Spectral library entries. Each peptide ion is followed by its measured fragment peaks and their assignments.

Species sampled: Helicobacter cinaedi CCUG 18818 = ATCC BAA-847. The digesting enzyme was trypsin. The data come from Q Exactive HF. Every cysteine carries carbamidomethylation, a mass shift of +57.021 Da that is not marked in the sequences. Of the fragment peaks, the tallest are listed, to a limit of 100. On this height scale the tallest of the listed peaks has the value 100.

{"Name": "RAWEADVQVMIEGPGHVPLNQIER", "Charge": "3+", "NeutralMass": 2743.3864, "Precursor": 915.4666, "mz_values": [101.071, 104.053, 104.597, 107.790, 110.071, 112.501, 120.081, 125.195, 126.099, 129.102, 133.338, 136.526, 137.060, 147.113, 147.126, 175.119, 199.105, 292.139, 302.735, 303.990, 304.033, 321.169, 322.189, 391.208, 414.705, 420.237, 448.231, 474.204, 475.200, 478.732, 528.266, 553.303, 593.789, 630.346, 658.855, 729.330, 779.919, 800.300, 828.390, 852.454, 866.424, 869.483, 871.481, 874.933, 888.930, 909.793, 924.466, 924.944, 938.450, 956.456, 968.552, 1027.524, 1042.469, 1055.534, 1056.522, 1063.174, 1104.515, 1105.590, 1150.540, 1158.558, 1162.607, 1186.572, 1259.688, 1271.632, 1272.672, 1299.634, 1316.709, 1400.678, 1427.741, 1428.704, 1429.682, 1445.742, 1485.723, 1558.805, 1639.780, 1640.747], "intensity_values": [3, 4, 2, 1, 12, 2, 6, 2, 2, 7, 2, 2, 3, 3, 2, 10, 2, 4, 2, 5, 12, 3, 3, 4, 7, 5, 9, 3, 3, 4, 12, 3, 4, 5, 12, 18, 4, 3, 7, 5, 4, 100, 4, 20, 11, 4, 7, 4, 6, 23, 17, 5, 3, 15, 5, 3, 6, 6, 3, 4, 6, 18, 12, 4, 3, 7, 19, 4, 4, 18, 9, 9, 13, 4, 5, 4], "ann": ["immonium Q", "immonium M", "", "", "immonium H", "", "", "", "", "", "", "", "", "", "", "y1", "b3-NH3++", "int PGH", "", "", "", "y5-H2O++", "", "int PGHV", "b7++", "", "", "", "", "b8++", "b9++", "y9++", "b10++", "y11++", "y12++", "b6", "y14++", "", "b7", "y7-NH3", "", "y7", "", "", "b16++", "prec-NH3+++", "", "", "b17++", "b8", "y8", "a9", "", "b9", "", "", "", "y9", "", "", "", "b10", "y11", "", "", "b11", "y12", "", "y13-H2O", "b12", "", "y13", "b13", "y14", "b15", ""]}
Match confidence: 99%